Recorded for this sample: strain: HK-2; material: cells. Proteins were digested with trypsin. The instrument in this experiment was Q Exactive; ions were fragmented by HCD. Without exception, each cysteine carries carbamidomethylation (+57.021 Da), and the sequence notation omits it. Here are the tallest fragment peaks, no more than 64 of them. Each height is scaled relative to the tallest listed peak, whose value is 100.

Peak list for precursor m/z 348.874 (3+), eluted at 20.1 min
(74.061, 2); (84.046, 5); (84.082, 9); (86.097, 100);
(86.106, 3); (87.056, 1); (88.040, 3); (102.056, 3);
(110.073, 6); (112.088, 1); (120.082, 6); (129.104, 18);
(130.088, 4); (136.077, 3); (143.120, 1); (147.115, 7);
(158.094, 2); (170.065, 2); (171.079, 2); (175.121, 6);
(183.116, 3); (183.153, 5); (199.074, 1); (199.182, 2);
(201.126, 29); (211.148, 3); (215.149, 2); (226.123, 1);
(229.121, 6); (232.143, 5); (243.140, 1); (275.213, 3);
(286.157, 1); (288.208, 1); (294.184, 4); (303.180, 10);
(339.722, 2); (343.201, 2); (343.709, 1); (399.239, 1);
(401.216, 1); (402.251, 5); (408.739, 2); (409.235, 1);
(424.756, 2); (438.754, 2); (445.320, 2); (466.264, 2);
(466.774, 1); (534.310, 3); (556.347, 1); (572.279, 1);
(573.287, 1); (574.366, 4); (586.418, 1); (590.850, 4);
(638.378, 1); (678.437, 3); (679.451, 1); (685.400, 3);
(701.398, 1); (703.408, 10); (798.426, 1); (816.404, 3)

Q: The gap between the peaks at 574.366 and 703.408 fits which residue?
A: The residue matching the gap of 129.042 is glutamate (E), residue mass 129.043.

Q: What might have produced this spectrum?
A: IDIEEGIKK [99%]

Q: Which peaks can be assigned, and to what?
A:
mz,ion
74.061,y1++
84.046,imm(E-H2O)
84.082,imm(K-NH3)
86.097,imm(L/I)
88.040,imm(D)
102.056,imm(E)
129.104,y1-H2O+
130.088,y1-NH3+
147.115,y1+
201.126,a2+
229.121,b2+
275.213,y2+
343.201,y6-H2O++
445.320,y4+
466.264,y8++
574.366,y5+
685.400,y6-H2O+
703.408,y6+

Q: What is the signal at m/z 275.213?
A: You are looking at y2+ at m/z 275.213, which corresponds to the last 2 residues (KK), charge 1+.

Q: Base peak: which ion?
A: That's imm(L/I) at m/z 86.097, in other words the immonium ion of leucine or isoleucine.